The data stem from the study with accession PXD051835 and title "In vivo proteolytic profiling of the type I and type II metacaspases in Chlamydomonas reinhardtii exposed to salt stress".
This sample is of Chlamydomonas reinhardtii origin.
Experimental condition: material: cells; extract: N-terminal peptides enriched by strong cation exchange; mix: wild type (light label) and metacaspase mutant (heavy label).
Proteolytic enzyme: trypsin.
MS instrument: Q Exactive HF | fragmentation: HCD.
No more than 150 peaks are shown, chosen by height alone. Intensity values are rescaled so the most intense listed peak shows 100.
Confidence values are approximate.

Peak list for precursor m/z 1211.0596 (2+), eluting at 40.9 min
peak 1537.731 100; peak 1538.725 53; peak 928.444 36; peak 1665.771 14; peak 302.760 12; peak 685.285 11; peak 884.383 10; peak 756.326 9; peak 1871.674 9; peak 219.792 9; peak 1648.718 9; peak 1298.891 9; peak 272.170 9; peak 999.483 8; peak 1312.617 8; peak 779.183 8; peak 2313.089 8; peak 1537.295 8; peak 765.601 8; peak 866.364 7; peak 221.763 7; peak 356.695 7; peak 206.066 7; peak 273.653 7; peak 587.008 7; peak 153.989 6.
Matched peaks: 272.170 -> y2+; 928.444 -> y10+; 999.483 -> y11+; 1312.617 -> y14+; 1537.731 -> y17+; 1665.771 -> y18+; 685.285 -> b9+; 756.326 -> b10+; 884.383 -> b11+; 866.364 -> b11-H2O+; 1538.725 -> y17+ isotope
Assignment: AAGGQGGDAAQPGAGQQAPSGGAASEPR
Posterior probability: 90%
Lower-ranked matches: none
Calculated mass: 2420.1065 Da
Mass error: -0.8 ppm
Share of listed intensity explained: 69%
Backbone bonds with an ion: 7 of 27
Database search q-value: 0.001
Species: Chlamydomonas reinhardtii
Neutral mass: 2420.105 Da